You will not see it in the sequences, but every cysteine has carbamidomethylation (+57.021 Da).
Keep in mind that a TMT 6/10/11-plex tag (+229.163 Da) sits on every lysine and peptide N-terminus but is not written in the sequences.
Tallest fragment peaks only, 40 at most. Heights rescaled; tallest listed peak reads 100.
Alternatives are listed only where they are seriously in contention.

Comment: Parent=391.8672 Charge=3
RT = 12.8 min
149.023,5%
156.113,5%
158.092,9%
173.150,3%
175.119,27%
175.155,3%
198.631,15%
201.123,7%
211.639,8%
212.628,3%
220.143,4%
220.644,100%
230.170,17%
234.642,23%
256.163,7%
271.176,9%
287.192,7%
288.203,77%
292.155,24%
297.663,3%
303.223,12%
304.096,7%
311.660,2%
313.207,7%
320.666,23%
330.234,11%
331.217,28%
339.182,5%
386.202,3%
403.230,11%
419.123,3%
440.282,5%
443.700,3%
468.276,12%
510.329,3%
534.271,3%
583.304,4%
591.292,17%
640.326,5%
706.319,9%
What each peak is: 175.119 = y1, 288.203 = y2, 403.230 = y3, 534.271 = y4, 591.292 = y5, 706.319 = y6, 331.217 = b1, 468.276 = b2, 234.642 = b2^2, 583.304 = b3, 292.155 = b3^2, 640.326 = b4, 320.666 = b4^2, 443.700 = b6^2, 158.092 = y1-17, 271.176 = y2-17, 386.202 = y3-17, 311.660 = b4-18^2, 303.223 = a1, 440.282 = a2, 304.096 = internal DGM, 419.123 = internal DGMD, 230.170 = cleaved tag
Suggested sequence: THDGMDLR
Chance of being right: 0.99
Other contenders: none close
Modifications: only the fixed ones | Formula: C45[13C]4H81N14[15N]O16S | Theoretical neutral mass: 1172.5811 Da | Error: -1.1 ppm | Backbone bonds with an ion: 7 of 7 | Neutral mass: 1172.580 Da

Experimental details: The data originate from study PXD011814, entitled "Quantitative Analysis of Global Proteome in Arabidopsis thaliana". organism=Arabidopsis thaliana. Experimental condition: material: seedling. Peptides were produced with trypsin as the protease. Acquired on Q Exactive with HCD.